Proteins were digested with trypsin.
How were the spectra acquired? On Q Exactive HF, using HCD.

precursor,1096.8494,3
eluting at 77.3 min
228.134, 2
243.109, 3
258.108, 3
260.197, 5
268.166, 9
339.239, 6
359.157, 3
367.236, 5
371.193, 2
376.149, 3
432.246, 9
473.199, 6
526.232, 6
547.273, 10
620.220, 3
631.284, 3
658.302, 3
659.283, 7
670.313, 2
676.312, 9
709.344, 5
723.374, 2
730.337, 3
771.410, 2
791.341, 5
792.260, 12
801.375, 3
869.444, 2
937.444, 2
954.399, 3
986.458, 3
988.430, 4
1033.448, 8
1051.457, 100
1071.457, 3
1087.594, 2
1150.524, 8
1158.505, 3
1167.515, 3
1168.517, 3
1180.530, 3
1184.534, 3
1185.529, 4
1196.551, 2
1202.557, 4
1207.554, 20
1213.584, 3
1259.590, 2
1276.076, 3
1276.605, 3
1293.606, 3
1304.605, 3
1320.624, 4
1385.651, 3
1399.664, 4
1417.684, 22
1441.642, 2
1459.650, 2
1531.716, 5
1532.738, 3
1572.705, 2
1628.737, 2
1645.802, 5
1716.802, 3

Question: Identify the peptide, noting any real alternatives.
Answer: TEQNWGSNATLGEALANNPLGVPYDEN[Deamidated]GDLK
Chance of being right: 99%

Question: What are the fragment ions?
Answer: 243.11 int(QN), 258.11 int(EQ), 260.20 y2, 268.17 int(PLG), 359.16 b3, 367.24 int(PLGV), 371.19 int(LGEA), 376.15 int(PYD), 432.25 y4, 473.20 b4, 526.23 y9^2, 547.27 y5, 620.22 int(PYDEN[Deamidated]), 631.28 a5, 658.30 y6-18, 659.28 b5, 676.31 y6, 709.34 y13^2, 791.34 y7, 954.40 y8, 988.43 b9, 1033.45 y9-18, 1051.46 y9, 1071.46 b10-18, 1150.52 y10, 1184.53 b11-18, 1185.53 b11-17, 1202.56 b11, 1207.55 y11, 1259.59 b12, 1320.62 y12, 1399.66 y13-18, 1417.68 y13, 1441.64 b14-18, 1459.65 b14, 1531.72 y14, 1572.71 b15, 1628.74 y15-17, 1645.80 y15, 1716.80 y16